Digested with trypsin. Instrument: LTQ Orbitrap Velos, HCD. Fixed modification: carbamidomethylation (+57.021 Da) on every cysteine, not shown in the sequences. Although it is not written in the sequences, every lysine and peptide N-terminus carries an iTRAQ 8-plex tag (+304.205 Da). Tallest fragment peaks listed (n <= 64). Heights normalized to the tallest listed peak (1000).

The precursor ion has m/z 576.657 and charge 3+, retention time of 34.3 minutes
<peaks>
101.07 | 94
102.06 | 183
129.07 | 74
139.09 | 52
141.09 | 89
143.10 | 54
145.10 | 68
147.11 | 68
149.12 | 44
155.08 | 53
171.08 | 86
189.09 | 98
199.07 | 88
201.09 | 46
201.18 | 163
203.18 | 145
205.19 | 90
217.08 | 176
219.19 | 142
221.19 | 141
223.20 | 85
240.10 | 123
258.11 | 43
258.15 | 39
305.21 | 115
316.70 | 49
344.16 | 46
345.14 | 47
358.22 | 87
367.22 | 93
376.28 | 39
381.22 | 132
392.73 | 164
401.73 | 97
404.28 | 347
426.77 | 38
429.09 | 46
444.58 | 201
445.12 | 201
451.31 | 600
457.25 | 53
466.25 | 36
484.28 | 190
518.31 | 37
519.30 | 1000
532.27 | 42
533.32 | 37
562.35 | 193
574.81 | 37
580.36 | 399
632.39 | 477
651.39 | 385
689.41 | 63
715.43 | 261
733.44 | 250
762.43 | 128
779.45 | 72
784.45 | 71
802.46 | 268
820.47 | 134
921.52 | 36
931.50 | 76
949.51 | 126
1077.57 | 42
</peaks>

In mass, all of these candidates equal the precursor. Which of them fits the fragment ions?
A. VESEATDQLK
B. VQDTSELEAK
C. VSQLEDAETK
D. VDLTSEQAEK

D
A count of matched b and y ions gives 4 for A, 4 for B, 2 for C and 11 for D.

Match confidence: 99%
Annotation: 451.31 (y1); 580.36 (y2); 651.39 (y3); 779.45 (y4); 404.28 (b1); 519.30 (b2); 632.39 (b3); 733.44 (b4); 820.47 (b5); 949.51 (b6); 1077.57 (b7); 562.35 (y2-18); 762.43 (y4-17); 381.22 (y4-18^2); 715.43 (b4-18); 802.46 (b5-18); 931.50 (b6-18); 376.28 (a1); 921.52 (a6); 171.08 (int. TS-18); 189.09 (int. TS); 199.07 (int. SE-18); 201.09 (int. AE); 217.08 (int. SE); 240.10 (int. EQ-18); 258.11 (int. EQ); 345.14 (int. SEQ); 101.07 (imm(Q)); 102.06 (imm(E)); 305.21 (tag ion)